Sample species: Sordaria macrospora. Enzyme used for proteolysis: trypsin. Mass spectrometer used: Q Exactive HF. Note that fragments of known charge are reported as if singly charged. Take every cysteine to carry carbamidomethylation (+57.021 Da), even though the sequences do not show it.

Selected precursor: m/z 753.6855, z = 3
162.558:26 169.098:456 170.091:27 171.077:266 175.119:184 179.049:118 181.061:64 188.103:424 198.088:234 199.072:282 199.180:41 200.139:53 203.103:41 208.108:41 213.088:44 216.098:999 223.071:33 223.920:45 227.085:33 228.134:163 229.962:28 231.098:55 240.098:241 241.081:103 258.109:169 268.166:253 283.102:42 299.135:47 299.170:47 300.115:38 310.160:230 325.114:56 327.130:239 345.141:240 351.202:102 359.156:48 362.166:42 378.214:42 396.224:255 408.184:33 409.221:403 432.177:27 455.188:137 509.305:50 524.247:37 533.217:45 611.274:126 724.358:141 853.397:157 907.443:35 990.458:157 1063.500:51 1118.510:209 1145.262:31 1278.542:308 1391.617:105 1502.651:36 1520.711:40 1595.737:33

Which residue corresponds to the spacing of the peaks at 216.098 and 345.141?
The gap is 129.043, which matches glutamate (E), residue mass 129.043.

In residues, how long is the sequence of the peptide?
A total of 20 residues.

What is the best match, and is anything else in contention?
NTEQPAVQLCGAHELSDFSR
Match confidence: 99%

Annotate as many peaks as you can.
  175.119 y1
  409.221 y3
  524.247 y4
  611.274 y5
  724.358 y6
  853.397 y7
  990.458 y8
  1118.510 y10
  1278.542 y11
  1391.617 y12
  216.098 b2
  345.141 b3
  1502.651 y13-NH3
  198.088 b2-H2O
  199.072 b2-NH3
  327.130 b3-H2O
  455.188 b4-H2O
  188.103 a2
  169.098 int PA
  200.139 int VQ-CO
  203.103 int TE-CO
  228.134 int VQ
  231.098 int TE
  240.098 int EQ-H2O
  258.109 int EQ
  268.166 int PAV
  299.170 int AVQ
  359.156 int TEQ
  396.224 int QPAV
  509.305 int PAVQL

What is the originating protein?
Synaptobrevin homolog YKT6 (SMACR_01930, A0A8S8ZGL1), residues 11 to 30.

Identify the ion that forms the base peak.
The annotation at m/z 216.098 is b2, which stands for the first 2 residues (NT), charge 1+.

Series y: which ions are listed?
y1, y3, y4, y5, y6, y7, y8, y10, y11 and y12.

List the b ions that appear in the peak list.
b2 and b3.